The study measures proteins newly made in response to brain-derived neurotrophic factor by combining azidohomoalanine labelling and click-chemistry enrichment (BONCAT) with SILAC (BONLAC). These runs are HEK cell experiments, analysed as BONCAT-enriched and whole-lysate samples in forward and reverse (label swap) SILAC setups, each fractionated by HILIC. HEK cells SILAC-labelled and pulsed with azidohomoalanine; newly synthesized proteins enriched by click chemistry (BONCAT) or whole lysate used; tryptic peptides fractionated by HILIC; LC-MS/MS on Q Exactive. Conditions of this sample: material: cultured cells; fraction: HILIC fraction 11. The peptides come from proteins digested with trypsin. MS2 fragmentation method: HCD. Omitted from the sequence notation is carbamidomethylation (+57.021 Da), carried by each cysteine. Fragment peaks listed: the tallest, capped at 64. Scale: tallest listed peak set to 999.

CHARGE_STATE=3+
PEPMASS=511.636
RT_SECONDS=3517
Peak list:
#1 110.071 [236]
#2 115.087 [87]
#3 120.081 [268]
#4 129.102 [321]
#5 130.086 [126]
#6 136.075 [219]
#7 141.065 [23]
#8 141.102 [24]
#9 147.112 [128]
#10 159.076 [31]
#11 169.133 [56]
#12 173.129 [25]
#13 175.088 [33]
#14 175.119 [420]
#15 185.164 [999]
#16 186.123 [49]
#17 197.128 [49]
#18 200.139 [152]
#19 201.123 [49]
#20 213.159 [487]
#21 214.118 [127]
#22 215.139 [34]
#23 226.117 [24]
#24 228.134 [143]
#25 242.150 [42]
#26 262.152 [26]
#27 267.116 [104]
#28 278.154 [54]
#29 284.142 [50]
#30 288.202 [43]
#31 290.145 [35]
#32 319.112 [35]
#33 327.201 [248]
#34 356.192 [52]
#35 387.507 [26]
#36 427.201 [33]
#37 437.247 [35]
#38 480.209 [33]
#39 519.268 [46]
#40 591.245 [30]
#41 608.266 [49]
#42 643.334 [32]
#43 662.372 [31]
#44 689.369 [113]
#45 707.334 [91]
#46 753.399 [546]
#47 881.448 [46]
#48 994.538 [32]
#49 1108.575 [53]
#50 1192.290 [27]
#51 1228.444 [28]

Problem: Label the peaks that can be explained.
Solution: {"imm(H)": 110.071, "y1": 175.119, "a2": 185.164, "int. VN-CO": 186.123, "int. NL-CO": 200.139, "b2": 213.159, "int. VN": 214.118, "int. QP": 226.117, "int. NL": 228.134, "int. LQ": 242.150, "y4 2+": 278.154, "y2": 290.145, "int. IVN": 327.201, "int. NLQ": 356.192, "y3": 427.201, "y6": 753.399, "y7": 881.448, "y8": 994.538, "y9": 1108.575}

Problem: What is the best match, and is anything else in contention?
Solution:
- LVIVNLQPTKHDR	firm, 99%

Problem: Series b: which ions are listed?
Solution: b2.